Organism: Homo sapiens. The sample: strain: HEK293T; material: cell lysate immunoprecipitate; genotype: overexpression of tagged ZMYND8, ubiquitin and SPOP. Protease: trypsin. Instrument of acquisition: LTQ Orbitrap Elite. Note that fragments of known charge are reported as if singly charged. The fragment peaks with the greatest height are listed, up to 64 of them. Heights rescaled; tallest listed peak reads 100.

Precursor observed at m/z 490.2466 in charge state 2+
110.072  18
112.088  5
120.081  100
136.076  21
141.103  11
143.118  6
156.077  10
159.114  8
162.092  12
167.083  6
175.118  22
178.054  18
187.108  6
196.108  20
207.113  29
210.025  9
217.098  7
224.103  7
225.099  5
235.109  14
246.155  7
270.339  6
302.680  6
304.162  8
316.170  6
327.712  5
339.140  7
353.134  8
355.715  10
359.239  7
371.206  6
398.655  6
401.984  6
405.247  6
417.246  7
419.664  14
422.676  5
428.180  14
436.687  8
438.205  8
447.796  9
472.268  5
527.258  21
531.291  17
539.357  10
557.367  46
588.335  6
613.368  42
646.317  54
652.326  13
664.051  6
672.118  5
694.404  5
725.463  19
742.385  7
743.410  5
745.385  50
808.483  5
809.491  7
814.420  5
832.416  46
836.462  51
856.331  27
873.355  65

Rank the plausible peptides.
FSVDNLER (confidence 99%)

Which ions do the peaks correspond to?
120.081 is immonium F, 646.317 is y_5, 745.385 is y_6, 832.416 is y_7, 207.113 is a_2, 175.118 is y_1, 531.291 is y_4, 235.109 is b_2, 304.162 is y_2, 217.098 is b_2-H2O, 417.246 is y_3, 316.170 is b_3-H2O, 112.088 is immonium R-NH3

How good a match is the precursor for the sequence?
Since the calculated m/z is 490.2458, the error works out to +1.6 ppm.

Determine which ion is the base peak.
The peak at m/z 120.081 comes from immonium F, that is, the immonium ion of phenylalanine.